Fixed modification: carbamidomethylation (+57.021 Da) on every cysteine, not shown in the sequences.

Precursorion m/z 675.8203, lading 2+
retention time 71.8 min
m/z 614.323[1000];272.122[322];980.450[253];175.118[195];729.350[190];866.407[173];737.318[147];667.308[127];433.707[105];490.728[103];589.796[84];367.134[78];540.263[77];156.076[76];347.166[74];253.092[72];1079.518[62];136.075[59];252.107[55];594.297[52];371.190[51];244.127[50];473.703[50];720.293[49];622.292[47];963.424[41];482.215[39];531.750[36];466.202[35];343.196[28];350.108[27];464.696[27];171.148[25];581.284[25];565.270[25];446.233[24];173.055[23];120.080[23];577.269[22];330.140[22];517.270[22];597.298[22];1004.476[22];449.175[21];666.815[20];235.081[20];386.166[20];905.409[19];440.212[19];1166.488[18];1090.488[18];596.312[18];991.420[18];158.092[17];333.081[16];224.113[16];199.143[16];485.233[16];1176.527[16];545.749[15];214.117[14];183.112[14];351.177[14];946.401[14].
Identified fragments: y1 (175.118); y3 (347.166); y4 (446.233); y5 (517.270); y6 (614.323); y7 (729.350); y8 (866.407); y8^2+ (433.707); y9 (980.450); y9^2+ (490.728); y10 (1079.518); y10^2+ (540.263); y11^2+ (589.796); b2 (173.055); b3 (272.122); b4 (371.190); b5 (485.233); b6 (622.292); b7 (737.318); b9 (905.409); b10 (1004.476); b12 (1176.527); y1-NH3 (158.092); y3-NH3 (330.140); y6-H2O (596.312); y6-NH3 (597.298); y9-NH3 (963.424); y9-NH3^2+ (482.215); y10-NH3^2+ (531.750); y11-NH3^2+ (581.284); b7-NH3 (720.293); a3 (244.127); a4 (343.196); a6 (594.297); precursor-H2O^2+ (666.815); precursor-NH3^2+ (667.308); int. VV-CO (171.148); int. VV (199.143); int. VN (214.117); int. NH-CO (224.113); int. NH (252.107); int. HD (253.092); int. VNH (351.177); int. NHD (367.134); int. PAVGD (440.212); int. VNHD (466.202)
Peptide: GDVVNHDPAVGDR
How sure: high
Modifications: none
Formula: C55H87N19O21
Calculated mass: 1349.6324 Da
Intensity explained: 89%
From protein: Glycogen phosphorylase, muscle form (Pygm, Q9WUB3)
Measured neutral mass: 1349.626 Da
Cleavage: one end was not made by the enzyme

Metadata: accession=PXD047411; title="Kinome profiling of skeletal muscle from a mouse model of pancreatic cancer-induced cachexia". Taxonomy: Mus musculus. The sample: strain: C57BL/6J; material: quadriceps muscle; extract: multiplexed kinase inhibitor bead enrichment. The protease here was trypsin. Recorded with HCD fragmentation (instrument: Q Exactive HF).